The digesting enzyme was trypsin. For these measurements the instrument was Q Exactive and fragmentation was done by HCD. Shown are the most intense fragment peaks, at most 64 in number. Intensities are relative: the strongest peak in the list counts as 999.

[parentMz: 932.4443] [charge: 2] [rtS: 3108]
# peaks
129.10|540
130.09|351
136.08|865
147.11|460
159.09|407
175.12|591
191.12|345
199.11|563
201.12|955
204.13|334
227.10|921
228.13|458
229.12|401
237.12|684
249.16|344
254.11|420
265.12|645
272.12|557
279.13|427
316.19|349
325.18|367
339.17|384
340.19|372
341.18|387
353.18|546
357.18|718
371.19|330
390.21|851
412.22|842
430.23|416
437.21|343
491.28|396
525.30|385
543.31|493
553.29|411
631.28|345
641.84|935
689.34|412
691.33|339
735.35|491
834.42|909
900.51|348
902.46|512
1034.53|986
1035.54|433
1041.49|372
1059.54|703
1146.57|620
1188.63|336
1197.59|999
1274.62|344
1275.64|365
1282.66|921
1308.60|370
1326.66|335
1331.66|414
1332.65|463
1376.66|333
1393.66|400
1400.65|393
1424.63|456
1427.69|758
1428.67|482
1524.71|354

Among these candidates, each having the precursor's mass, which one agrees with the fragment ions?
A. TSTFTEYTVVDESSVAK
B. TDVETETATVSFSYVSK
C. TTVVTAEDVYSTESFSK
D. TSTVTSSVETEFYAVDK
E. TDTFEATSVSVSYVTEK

Choose A, TSTFTEYTVVDESSVAK. Matches (b and y ions) = 9 for A, 1 for B, 1 for C, 1 for D and 1 for E.

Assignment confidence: 0.99
Peak assignments:
147.11 → y1
491.28 → y5
735.35 → y7
834.42 → y8
1034.53 → y10
1197.59 → y11
1326.66 → y12
1427.69 → y13
437.21 → b4
129.10 → y1-H2O
130.09 → y1-NH3
201.12 → y2-NH3
272.12 → b3-H2O
136.08 → imm(Y)